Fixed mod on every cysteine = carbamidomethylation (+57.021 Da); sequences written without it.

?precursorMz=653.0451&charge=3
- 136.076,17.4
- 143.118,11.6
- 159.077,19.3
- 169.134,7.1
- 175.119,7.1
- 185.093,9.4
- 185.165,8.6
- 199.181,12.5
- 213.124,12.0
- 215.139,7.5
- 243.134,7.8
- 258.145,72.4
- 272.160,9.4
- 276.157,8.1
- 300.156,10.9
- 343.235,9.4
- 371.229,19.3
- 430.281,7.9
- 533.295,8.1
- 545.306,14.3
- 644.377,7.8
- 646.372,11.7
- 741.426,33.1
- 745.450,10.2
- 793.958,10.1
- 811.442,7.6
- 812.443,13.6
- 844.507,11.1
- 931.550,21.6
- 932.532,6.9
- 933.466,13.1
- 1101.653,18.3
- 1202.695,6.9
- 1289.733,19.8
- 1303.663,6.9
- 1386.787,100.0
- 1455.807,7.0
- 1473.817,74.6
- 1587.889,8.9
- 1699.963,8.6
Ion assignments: 276.157 is y2 +EK, 533.295 is y4 +KE, 646.372 is y5 +L, 745.450 is y6 +V, 844.507 is y7 +V, 931.550 is y8 +S, 1101.653 is y10 +GI, 1202.695 is y11 +T, 1289.733 is y12 +S, 1386.787 is y13 +P, 1473.817 is y14 +S, 793.958 is y15 2+ +I, 1699.963 is y16 +I, 159.077 is b2 +TG, 258.145 is b3 +V, 371.229 is b4 +I, 1455.807 is y14-H2O, 343.235 is a4, 185.093 is internal-SP, 272.160 is internal-TGI
Sequence: TGVIISPSTGISVVLKEEK (prob. 99%)
Elemental formula: C87H153N21O29
Calculated mass: 1956.1143 Da
Matched intensity: 67%
Cleavages seen: 14 of 18
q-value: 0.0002
Order not shown by the fragments: T1-G2, G10-I11, K16-E17, E18-K19

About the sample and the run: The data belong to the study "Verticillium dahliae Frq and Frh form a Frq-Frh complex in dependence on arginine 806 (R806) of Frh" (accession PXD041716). Derived from Verticillium dahliae JR2. Proteolysis was carried out with trypsin. Recorded on Q Exactive HF. Peaks come from MaxQuant's processed lists, in which most multiply charged fragments are given as 1+.